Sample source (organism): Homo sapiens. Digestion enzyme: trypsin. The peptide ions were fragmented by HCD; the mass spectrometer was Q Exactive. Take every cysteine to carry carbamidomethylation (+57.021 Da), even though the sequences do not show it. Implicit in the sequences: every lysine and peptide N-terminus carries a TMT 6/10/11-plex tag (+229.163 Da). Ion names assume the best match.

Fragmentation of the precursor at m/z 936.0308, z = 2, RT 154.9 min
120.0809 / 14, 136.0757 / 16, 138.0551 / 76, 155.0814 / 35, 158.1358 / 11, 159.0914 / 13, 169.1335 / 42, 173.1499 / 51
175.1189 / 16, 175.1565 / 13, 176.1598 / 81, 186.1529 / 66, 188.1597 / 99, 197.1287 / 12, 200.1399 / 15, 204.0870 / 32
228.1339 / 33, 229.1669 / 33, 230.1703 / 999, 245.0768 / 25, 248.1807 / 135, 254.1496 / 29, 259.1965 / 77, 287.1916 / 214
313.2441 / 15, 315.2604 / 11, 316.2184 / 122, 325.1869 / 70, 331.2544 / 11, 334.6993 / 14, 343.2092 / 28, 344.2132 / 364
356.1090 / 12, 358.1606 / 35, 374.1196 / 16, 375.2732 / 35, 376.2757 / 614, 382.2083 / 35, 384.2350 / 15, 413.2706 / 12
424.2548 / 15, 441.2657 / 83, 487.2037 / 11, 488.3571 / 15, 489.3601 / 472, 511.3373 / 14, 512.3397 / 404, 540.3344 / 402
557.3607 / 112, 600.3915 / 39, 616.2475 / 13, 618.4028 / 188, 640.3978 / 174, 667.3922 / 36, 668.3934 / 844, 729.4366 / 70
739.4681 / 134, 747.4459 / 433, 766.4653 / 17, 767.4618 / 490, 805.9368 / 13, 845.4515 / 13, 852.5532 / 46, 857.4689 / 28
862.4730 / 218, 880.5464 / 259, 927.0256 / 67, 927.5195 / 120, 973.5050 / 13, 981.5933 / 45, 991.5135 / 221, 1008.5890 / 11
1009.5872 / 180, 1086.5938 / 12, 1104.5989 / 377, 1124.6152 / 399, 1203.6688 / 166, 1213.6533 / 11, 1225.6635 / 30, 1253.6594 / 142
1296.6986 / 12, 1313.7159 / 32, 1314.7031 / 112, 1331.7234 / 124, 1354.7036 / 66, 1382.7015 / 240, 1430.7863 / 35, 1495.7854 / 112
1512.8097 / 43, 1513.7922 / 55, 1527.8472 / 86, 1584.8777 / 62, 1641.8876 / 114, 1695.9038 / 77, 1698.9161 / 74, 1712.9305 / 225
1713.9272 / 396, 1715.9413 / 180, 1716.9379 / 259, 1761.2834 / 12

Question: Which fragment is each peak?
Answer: 376.28 is y1 +K, 489.36 is y2 +L, 618.40 is y3 +E, 747.45 is y4 +E, 862.47 is y5 +D, 991.51 is y6 +E, 1104.60 is y7 +L, 1203.67 is y8 +V, 1331.72 is y9 +Q, 1430.79 is y10 +V, 1527.85 is y11 +P, 1584.88 is y12 +G, 287.19 is b1 +G, 344.21 is b2 +G, 441.27 is b3 +P, 540.33 is b4 +V, 668.39 is b5 +Q, 767.46 is b6 +V, 880.55 is b7 +L, 1009.59 is b8 +E, 1124.62 is b9 +D, 1253.66 is b10 +E, 1382.70 is b11 +E, 1495.79 is b12 +L, 600.39 is y3-H2O, 729.44 is y4-H2O, 845.45 is y5-NH3, 973.51 is y6-H2O, 1086.59 is y7-H2O, 1313.72 is y9-H2O, 1314.70 is y9-NH3, 259.20 is a1, 316.22 is a2, 413.27 is a3, 512.34 is a4, 640.40 is a5, 739.47 is a6, 852.55 is a7, 981.59 is a8, 1225.66 is a10, 1354.70 is a11, 927.03 is precursor-H2O^2+, 927.52 is precursor-NH3^2+, 155.08 is int GP, 169.13 is int PV-CO, 197.13 is int PV, 200.14 is int VQ-CO, 228.13 is int VQ, 245.08 is int ED, 254.15 is int GPV, 325.19 is int PVQ, 356.11 is int EDE-H2O, 358.16 is int LED, 374.12 is int EDE, 382.21 is int GPVQ, 424.25 is int PVQV, 487.20 is int LEDE, 230.17 is cleaved tag

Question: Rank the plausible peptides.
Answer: GGPVQVLEDEELK (0.99)

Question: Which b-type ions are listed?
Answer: b1, b2, b3, b4, b5, b6, b7, b8, b9, b10, b11 and b12.

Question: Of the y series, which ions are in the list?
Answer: y1, y2, y3, y4, y5, y6, y7, y8, y9, y10, y11 and y12.

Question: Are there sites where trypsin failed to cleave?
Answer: Zero missed sites.

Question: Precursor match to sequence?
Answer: The calculated m/z comes out at 936.0299, for an error of +0.9 ppm.